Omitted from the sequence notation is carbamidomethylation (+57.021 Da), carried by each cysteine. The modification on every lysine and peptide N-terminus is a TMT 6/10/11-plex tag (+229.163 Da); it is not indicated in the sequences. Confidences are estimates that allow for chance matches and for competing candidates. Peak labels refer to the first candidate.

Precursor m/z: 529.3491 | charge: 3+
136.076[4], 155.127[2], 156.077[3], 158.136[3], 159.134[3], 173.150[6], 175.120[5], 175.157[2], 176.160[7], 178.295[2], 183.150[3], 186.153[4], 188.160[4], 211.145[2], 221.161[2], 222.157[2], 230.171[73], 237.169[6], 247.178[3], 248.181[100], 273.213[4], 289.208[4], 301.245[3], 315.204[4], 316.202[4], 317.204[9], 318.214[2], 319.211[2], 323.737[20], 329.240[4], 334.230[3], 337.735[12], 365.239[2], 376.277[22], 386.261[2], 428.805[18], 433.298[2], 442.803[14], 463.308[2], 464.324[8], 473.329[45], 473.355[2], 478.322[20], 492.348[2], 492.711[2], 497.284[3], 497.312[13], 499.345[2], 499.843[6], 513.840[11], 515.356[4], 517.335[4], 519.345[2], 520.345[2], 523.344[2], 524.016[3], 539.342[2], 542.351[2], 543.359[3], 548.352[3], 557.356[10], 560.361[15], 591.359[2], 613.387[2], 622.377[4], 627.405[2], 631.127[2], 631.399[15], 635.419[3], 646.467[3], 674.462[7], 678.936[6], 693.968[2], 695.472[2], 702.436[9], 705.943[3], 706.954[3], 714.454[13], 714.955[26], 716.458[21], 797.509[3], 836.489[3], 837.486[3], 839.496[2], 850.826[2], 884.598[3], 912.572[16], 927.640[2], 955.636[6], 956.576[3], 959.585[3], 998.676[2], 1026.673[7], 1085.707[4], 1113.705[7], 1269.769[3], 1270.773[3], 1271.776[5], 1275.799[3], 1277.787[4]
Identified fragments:
tag ion: 230.171
y(2)^2: 237.169
a(1): 289.208
y(4)^2: 316.202
b(1): 317.204
b(2)^2: 337.735
y(1): 376.277
b(3)^2: 386.261
b(4)^2: 442.803
y(2): 473.329
b(5)^2: 478.322
b(6)^2: 513.840
precursor-18^3: 523.344
y(3)-18: 542.351
b(7)-18^2: 548.352
b(7)^2: 557.356
y(3): 560.361
y(4)-18: 613.387
y(4): 631.399
y(8)^2: 635.419
a(2): 646.467
b(2): 674.462
y(5): 702.436
y(6)-18: 797.509
b(4): 884.598
y(7): 912.572
a(5): 927.640
b(5): 955.636
a(6): 998.676
b(6): 1026.673
a(7): 1085.707
b(7): 1113.705
Candidate: SKPLAASPK
ID confidence: secure, 99%
Runners-up: none
Formula: C64[13C]12H131N14[15N]3O18
Intensity explained: 46%
Bonds covered: 8 of 8
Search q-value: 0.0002
Organism: Mus musculus
Observed mass: 1585.025 Da

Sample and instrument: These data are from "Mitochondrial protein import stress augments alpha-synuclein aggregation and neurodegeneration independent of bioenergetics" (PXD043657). Source species: Mus musculus. Sample conditions: material: spinal cord, Triton X-100 insoluble fraction; extract: 0.5% Triton X-100 insoluble fraction. The digesting enzyme was trypsin. Measurements were performed with Orbitrap Fusion Lumos as the instrument.